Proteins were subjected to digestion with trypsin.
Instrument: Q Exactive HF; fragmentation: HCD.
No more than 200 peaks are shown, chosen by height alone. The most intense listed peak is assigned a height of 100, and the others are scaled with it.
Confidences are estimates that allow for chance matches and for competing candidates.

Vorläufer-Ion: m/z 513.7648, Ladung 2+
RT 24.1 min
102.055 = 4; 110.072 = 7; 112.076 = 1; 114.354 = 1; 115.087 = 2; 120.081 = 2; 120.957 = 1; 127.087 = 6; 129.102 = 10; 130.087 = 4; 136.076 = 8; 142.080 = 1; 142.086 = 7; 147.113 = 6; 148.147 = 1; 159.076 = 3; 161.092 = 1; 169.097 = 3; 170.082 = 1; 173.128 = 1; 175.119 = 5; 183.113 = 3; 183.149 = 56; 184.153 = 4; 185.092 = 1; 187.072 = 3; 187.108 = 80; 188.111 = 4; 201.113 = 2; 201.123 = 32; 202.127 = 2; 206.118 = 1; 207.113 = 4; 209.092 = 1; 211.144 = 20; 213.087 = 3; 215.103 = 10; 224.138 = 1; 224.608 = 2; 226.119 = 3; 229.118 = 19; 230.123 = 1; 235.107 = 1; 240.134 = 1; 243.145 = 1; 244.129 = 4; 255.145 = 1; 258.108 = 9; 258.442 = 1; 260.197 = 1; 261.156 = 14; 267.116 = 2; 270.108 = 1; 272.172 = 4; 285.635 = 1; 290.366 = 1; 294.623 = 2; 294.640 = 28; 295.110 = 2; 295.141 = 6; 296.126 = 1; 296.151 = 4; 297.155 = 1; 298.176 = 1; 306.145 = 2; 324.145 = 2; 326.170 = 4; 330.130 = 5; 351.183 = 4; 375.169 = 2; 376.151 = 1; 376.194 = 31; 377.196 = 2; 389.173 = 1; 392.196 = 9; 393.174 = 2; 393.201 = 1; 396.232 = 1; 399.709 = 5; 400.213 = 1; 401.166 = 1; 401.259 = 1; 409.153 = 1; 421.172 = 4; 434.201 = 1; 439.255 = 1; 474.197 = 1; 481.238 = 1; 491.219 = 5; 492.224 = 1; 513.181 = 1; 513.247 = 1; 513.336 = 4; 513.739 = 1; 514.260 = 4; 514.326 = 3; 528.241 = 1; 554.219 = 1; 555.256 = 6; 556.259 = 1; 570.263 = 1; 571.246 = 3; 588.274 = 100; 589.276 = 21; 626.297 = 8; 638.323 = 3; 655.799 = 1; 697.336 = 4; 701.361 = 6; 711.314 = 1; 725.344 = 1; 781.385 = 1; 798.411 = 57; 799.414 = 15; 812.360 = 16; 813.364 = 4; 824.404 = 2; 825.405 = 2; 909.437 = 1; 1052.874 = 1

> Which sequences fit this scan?
VEPLPDGSGR
Confidence: almost certain
Could also be: none close

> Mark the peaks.
102.055 (imm(E)), 175.119 (y1), 183.149 (PL-CO internal), 184.153 (PL-CO internal iso1), 185.092 (PD-CO internal), 201.123 (a2), 202.127 (a2 iso1), 211.144 (PL internal), 213.087 (PD internal), 229.118 (b2), 230.123 (b2 iso1), 270.108 (PDG internal), 285.635 (y6-H2O(2+)), 294.640 (y6(2+)), 295.141 (y6(2+) iso1), 298.176 (a3), 326.170 (b3), 351.183 (y7(2+)), 376.194 (y4), 377.196 (y4 iso1), 399.709 (y8(2+)), 400.213 (y8(2+) iso1), 439.255 (b4), 474.197 (y5-NH3), 491.219 (y5), 492.224 (y5 iso1), 570.263 (y6-H2O), 571.246 (y6-NH3), 588.274 (y6), 589.276 (y6 iso1), 701.361 (y7), 781.385 (y8-NH3), 798.411 (y8), 799.414 (y8 iso1), 909.437 (y9-H2O)